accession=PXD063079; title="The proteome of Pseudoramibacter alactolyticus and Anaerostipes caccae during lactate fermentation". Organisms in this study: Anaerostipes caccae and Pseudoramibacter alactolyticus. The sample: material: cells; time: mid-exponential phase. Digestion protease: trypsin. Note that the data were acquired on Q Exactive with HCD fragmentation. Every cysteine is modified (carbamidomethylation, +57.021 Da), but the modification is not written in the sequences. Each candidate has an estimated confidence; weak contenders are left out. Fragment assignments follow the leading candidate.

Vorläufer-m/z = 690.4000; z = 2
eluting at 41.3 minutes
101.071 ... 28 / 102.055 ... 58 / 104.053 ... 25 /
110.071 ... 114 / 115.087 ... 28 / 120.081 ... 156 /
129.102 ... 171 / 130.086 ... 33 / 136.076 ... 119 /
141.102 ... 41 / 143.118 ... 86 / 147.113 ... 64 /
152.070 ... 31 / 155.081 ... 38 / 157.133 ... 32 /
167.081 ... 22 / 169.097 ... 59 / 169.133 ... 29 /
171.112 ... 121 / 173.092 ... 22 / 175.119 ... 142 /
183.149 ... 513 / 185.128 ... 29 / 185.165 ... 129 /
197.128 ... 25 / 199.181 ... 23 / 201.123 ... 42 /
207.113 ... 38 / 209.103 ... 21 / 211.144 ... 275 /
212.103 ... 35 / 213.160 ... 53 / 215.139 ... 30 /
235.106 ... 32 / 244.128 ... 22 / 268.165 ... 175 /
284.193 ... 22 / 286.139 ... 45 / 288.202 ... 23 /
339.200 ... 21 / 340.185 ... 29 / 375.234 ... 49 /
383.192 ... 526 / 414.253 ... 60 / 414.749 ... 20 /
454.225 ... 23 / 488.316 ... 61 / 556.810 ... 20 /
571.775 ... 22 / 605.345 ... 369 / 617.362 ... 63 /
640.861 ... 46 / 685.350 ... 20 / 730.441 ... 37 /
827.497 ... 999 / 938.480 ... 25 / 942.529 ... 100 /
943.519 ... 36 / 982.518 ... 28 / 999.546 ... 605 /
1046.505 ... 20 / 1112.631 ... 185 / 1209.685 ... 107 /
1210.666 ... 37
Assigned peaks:
102.055,Imm-E
141.102,internal AP-CO
143.118,a2
169.097,internal AP
171.112,b2
175.119,y1
183.149,internal PL-CO
197.128,internal IT-H2O
201.123,internal TV
211.144,internal PL
215.139,internal IT
268.165,b3
286.139,internal LGD
339.200,internal APLG
340.185,internal PIE
375.234,y3
383.192,internal PLGD
414.253,y7++
488.316,y4
605.345,y11++
617.362,y5
640.861,y12++
730.441,y6
827.497,y7
942.529,y8
982.518,y9-NH3
999.546,y9
1112.631,y10
1209.685,y11
Call: VAPLGDPIEITVR (prob. 99%)
Modified residues: none
Formula: C62H106N16O19
Bond coverage: 11 of 12
Residues whose order the peaks leave open: T11-V12